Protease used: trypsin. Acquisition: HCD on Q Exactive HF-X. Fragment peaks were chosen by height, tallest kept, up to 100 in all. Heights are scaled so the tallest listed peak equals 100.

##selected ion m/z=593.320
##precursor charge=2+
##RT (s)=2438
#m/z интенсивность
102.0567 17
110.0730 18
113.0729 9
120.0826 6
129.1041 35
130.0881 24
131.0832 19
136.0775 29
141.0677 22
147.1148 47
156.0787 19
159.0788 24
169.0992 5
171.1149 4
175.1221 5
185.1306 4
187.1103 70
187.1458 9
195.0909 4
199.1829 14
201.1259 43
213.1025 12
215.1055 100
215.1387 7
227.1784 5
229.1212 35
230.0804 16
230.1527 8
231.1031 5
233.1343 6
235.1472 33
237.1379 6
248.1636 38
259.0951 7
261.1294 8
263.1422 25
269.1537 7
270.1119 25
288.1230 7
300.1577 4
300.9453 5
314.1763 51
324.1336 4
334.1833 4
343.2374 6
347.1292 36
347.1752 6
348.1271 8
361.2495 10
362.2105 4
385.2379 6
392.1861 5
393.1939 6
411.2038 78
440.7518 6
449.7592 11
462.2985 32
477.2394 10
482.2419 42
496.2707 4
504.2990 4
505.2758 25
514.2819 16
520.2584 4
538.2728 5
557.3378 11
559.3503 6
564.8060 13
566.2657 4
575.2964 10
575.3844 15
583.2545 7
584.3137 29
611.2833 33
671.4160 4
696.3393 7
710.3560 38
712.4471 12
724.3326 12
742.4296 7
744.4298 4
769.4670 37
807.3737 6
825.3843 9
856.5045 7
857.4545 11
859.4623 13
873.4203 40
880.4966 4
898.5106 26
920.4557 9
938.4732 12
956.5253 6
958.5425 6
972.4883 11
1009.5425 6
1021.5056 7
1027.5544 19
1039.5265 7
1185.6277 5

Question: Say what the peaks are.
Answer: y1 = 147.1148; y2 = 248.1636; y3 = 361.2495; y4 = 462.2985; y5 = 575.3844; y6 = 712.4471; y7 = 769.4670; y7(2+) = 385.2379; y8 = 898.5106; y8(2+) = 449.7592; y9 = 1027.5544; y9(2+) = 514.2819; y10(2+) = 564.8060; b2 = 159.0788; b3 = 288.1230; b7 = 724.3326; b8 = 825.3843; b9 = 938.4732; b10 = 1039.5265; b10(2+) = 520.2584; y1-H2O = 129.1041; y1-NH3 = 130.0881; y2-H2O = 230.1527; y3-H2O = 343.2374; y8-H2O = 880.4966; y8-H2O(2+) = 440.7518; y9-H2O = 1009.5425; y9-H2O(2+) = 505.2758; b2-H2O = 141.0677; b3-H2O = 270.1119; b8-H2O = 807.3737; b9-H2O = 920.4557; b10-H2O = 1021.5056; a2 = 131.0832; a7 = 696.3393; precursor-H2O(2+) = 584.3137; precursor = 1185.6277; internal EGH = 324.1336; immonium E = 102.0567; immonium H = 110.0730

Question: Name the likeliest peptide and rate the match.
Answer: GTEEGHITLTK
Confidence: secure, 99%
Runners-up: none